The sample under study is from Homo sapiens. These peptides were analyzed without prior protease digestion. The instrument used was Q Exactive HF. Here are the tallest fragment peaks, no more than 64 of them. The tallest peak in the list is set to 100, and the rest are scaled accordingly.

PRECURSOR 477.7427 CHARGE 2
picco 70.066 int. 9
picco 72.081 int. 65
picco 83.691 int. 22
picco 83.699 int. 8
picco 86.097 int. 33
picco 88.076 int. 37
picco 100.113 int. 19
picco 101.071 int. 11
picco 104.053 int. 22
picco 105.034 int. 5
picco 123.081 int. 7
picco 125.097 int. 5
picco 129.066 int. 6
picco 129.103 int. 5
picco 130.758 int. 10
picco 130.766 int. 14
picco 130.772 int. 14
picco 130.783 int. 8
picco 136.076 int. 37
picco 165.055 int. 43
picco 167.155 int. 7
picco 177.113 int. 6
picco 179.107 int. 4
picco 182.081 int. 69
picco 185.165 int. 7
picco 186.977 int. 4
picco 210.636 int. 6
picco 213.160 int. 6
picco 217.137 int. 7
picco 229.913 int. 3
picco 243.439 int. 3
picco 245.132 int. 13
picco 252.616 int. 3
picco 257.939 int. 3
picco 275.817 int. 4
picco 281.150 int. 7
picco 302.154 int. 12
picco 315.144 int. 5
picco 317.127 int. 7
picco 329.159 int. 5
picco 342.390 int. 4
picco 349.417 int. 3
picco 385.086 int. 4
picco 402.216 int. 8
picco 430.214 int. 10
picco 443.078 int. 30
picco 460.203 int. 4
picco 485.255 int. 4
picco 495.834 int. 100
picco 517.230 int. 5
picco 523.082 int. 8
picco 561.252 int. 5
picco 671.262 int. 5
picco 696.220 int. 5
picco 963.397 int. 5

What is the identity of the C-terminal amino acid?
That is tyrosine (Y).

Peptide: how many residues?
Length: 9 residues.

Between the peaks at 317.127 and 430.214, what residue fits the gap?
They sit 113.087 apart, and that matches leucine or isoleucine (L/I) (residue mass 113.084).

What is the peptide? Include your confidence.
GAMGIMLVY
Assignment confidence: 99%

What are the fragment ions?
{"imm V": 72.081, "imm L/I": 86.097, "a2": 101.071, "imm M": 104.053, "b2": 129.066, "imm Y": 136.076, "y1": 182.081, "y2": 281.150, "int MGI": 302.154, "b4": 317.127, "a5": 402.216, "b5": 430.214, "b6": 561.252}

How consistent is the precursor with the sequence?
Theoretical m/z 477.7430; mass error -0.6 ppm.

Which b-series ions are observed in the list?
b2, b4, b5 and b6.

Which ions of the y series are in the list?
y1 and y2.